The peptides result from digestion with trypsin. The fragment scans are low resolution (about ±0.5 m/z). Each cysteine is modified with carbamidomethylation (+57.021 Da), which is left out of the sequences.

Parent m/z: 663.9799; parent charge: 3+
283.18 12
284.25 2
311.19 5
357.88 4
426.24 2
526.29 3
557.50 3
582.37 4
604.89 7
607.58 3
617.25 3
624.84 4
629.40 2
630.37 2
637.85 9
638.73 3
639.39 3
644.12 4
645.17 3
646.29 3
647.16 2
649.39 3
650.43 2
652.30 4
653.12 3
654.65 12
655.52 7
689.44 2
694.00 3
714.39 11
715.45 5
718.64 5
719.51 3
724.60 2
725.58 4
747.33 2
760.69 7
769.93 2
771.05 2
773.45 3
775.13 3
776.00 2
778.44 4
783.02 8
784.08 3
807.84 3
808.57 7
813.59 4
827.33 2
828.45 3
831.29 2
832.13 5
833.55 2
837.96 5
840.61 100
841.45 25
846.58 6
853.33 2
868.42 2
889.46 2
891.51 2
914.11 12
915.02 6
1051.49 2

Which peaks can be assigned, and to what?
a2	283.18
b2	311.19
b3	426.24
b9²⁺	582.37
y10²⁺	604.89
y5	617.25
y11²⁺	654.65
y6	714.39
y6 M+1	715.45
y13²⁺	783.02
y7	827.33
y14²⁺	840.61
y15²⁺	914.11

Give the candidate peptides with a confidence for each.
1) YFDEQVHEDLPPEIMK [99%]